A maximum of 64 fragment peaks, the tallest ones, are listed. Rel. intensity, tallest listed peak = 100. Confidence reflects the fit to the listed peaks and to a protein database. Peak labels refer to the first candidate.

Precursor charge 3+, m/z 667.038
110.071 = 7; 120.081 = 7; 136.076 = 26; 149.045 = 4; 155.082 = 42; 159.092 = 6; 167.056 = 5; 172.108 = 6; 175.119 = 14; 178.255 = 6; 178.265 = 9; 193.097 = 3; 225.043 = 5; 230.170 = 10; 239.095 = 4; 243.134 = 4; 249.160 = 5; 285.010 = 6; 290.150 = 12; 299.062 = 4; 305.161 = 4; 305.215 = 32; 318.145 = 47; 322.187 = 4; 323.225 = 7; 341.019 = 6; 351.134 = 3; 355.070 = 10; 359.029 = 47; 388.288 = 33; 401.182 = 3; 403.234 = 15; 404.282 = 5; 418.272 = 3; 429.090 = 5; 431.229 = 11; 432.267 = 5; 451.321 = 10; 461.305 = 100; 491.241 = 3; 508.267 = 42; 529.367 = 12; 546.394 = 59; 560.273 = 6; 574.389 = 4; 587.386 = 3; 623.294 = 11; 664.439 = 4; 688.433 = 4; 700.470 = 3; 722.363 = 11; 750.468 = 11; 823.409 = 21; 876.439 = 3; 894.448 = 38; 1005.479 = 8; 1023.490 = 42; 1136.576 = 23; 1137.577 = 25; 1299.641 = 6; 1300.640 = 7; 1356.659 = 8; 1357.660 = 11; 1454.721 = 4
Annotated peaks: 175.12 -> y1 +R | 322.19 -> y2 +F | 508.27 -> y3 +W | 623.29 -> y4 +D | 722.36 -> y5 +V | 823.41 -> y6 +T | 894.45 -> y7 +A | 1023.49 -> y8 +E | 1136.58 -> y9 +L | 1299.64 -> y10 +Y | 1356.66 -> y11 +G | 546.39 -> b2 +LK[+304.2071] | 700.47 -> b4 +PG | 432.27 -> b5²⁺ +Y | 305.16 -> y2-NH3 | 491.24 -> y3-NH3 | 876.44 -> y7-H2O | 1005.48 -> y8-H2O | 560.27 -> y9-NH3²⁺ | 529.37 -> b2-NH3 | 155.08 -> PG internal | 243.13 -> LE internal | 318.15 -> PGY internal | 401.18 -> VDW internal | 431.23 -> PGYL internal | 587.39 -> K[+304.2071]PG internal | 120.08 -> F immonium | 136.08 -> Y immonium | 159.09 -> W immonium | 305.22 -> intact tag | 1137.58 -> y9 M+1 | 1300.64 -> y10 M+1 | 1357.66 -> y11 M+1
Putative peptide: LK[+304.2071]PGYLEATVDWFR
Reliability: 0.99
Modifications: a TMTpro tag on K2
Calculated monoisotopic mass: 1998.0899 Da
Bonds covered: 12 of 13
From protein: Inorganic pyrophosphatase (Ppa1, Q9D819)
Position in protein: 178-191
Protein's organism: Mus musculus
Precursor neutral mass: 1998.092 Da
Stretches of unproven order: L1-K2

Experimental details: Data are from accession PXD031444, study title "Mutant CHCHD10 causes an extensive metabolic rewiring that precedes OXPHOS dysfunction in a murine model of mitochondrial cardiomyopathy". This sample is of Mus musculus origin. Sample details: material: heart. Digestion was done with trypsin. The fragmentation method was HCD, and the measurements were made on Orbitrap Fusion Lumos.